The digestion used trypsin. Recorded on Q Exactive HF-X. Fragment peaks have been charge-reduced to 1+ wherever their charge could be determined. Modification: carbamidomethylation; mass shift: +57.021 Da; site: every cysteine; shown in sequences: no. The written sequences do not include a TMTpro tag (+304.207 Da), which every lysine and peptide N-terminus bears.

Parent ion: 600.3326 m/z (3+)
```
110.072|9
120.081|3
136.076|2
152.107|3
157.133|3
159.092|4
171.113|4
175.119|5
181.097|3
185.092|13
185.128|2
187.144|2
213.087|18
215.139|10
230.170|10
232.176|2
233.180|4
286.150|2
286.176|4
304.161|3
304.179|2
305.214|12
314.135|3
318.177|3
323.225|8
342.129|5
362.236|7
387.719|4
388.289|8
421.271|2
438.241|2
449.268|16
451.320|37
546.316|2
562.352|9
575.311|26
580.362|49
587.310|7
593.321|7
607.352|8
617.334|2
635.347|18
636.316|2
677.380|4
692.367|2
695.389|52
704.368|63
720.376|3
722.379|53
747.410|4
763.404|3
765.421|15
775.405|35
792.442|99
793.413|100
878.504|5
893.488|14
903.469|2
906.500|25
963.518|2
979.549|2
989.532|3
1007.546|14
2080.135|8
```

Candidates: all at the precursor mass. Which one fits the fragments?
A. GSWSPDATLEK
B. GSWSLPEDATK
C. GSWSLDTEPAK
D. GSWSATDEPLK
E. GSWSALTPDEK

E, which is GSWSALTPDEK. Totals of matched b and y ions: 6 for A, 5 for B, 5 for C, 6 for D and 12 for E.

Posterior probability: 99%
Explained peaks: 793.41 (b5); 792.44 (y4); 704.37 (b4-H2O); 722.38 (b4); 695.39 (y3); 580.36 (y2); 451.32 (y1); 775.41 (b5-H2O); 906.50 (b6); 213.09 (internal PD); 635.35 (b3); 449.27 (b2); 765.42 (a5); 893.49 (y5); 1007.55 (b7); 185.09 (internal PD-CO); 305.21 (whole tag); 215.14 (internal LT); 562.35 (y2-H2O); 607.35 (a3); 362.24 (b1); 878.50 (a6); 342.13 (internal PDE); 387.72 (y4-H2O²⁺); 159.09 (imm. W); 286.18 (internal ALT); 677.38 (y3-H2O); 314.14 (internal TPD); 989.53 (b7-H2O); 157.13 (internal AL-CO); 185.13 (internal AL); 979.55 (a7); 187.14 (internal LT-CO); 617.33 (b3-H2O); 421.27 (a2); 438.24 (y5-H2O²⁺)